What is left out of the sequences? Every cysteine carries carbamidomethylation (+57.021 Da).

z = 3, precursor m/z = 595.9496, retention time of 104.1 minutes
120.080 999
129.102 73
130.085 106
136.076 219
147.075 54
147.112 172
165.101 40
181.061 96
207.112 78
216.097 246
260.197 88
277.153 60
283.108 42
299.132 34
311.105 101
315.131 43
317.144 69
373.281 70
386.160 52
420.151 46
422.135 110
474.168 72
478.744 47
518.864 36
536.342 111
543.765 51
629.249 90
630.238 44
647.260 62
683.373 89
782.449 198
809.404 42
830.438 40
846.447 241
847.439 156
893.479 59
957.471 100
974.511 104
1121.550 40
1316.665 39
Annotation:
* 147.112 = y1 +K
* 260.197 = y2 +L
* 373.281 = y3 +L
* 536.342 = y4 +Y
* 683.373 = y5 +M(+15.99)
* 846.447 = y6 +Y
* 974.511 = y7 +Q
* 1121.550 = y8 +F
* 216.097 = b2 +SQ
* 317.144 = b3 +T
* 129.102 = y1-H2O
* 130.085 = y1-NH3
* 957.471 = y7-NH3
* 299.132 = b3-H2O
* 386.160 = b4-H2O
* 647.260 = b7-H2O
* 277.153 = internal YL
* 283.108 = internal YM(+15.99)-CO
* 311.105 = internal YM(+15.99)
* 474.168 = internal YM(+15.99)Y
* 120.080 = immonium F
* 136.076 = immonium Y
Best hit: SQTSSSSFQYM(+15.99)YLLK
Probability correct: 99%
Elemental formula: C79H120N18O27S | Theoretical neutral mass: 1784.8291 Da | Bonds covered: 10 of 14 | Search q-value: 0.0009 | Peptide ends: one end was not made by the enzyme | Stretches of unproven order: S1-Q2

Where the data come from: organism=Homo sapiens. The study compares the secreted proteome of human bone marrow mesenchymal stromal cells with that of leukocyte- and platelet-rich fibrin, an established growth-factor therapy, in the context of wound healing and regeneration. Conditioned media from three donors per group were analysed by label-free quantitative proteomics, with an additional pooled sample per group. Conditioned media (48 h supplement-free culture or L-PRF), 3 kDa ultrafiltration, BCA assay, 10 µg protein trypsin digested; 0.5 µg peptides on Ultimate 3000 nano-LC with Orbitrap Exploris 480, label-free quantitation. Recorded for this sample: material: L-PRF conditioned medium; extract: conditioned medium, 3 kDa ultrafiltration. Digested with trypsin. The experiment used HCD for fragmentation.